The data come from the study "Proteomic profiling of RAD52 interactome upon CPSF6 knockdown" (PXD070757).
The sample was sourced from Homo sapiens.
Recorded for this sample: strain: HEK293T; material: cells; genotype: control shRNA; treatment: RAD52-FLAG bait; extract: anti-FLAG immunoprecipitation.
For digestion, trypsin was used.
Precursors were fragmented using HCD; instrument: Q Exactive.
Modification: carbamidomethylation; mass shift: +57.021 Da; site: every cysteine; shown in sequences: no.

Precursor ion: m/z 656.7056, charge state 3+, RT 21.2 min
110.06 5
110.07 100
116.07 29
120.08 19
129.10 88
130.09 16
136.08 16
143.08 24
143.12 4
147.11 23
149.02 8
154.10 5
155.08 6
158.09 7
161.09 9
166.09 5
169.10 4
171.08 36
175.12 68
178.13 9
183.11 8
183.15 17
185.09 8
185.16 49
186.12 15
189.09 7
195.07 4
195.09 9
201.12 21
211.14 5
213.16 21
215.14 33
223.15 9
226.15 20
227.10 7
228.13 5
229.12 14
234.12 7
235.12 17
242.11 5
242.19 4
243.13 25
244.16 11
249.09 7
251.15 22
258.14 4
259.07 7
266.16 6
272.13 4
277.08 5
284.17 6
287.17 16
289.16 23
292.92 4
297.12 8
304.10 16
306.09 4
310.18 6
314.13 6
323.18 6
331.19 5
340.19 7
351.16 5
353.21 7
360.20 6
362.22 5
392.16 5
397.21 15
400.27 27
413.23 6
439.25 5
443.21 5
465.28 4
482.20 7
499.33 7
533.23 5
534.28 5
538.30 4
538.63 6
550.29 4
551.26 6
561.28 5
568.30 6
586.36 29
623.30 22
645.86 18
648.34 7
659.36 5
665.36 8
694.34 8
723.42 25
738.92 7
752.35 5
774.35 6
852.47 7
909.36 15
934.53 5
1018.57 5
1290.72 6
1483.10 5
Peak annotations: 110.07 (imm(H)) | 175.12 (y1) | 215.14 (a2) | 586.36 (y5) | 400.27 (y3) | 243.13 (b2) | 723.42 (y6) | 645.86 (y11^2+) | 499.33 (y4) | 852.47 (y7) | 340.19 (internal PIE) | 353.21 (y6-18^2+) | 158.09 (y1-17) | 323.18 (internal HGK) | 568.30 (internal PIEVE) | 1290.72 (y11) | 538.63 (y14^3+ isotope) | 362.22 (y6^2+) | 439.25 (internal PIEV) | 934.53 (y8-17) | 538.30 (y14^3+) | 550.29 (b5)
Assignment: IELHGKPIEVEHSVPKR (0.99)
Mods: none | Elemental formula: C88H146N26O25 | Precursor error: -0.1 ppm | From protein: Insulin-like growth factor 2 mRNA-binding protein 3 (IGF2BP3, O00425) | Protein positions: 61-77 | Observed mass: 1967.095 Da | Order not fixed by the main ion series: I1-E2, H4-G5, P7-V10, P15-K16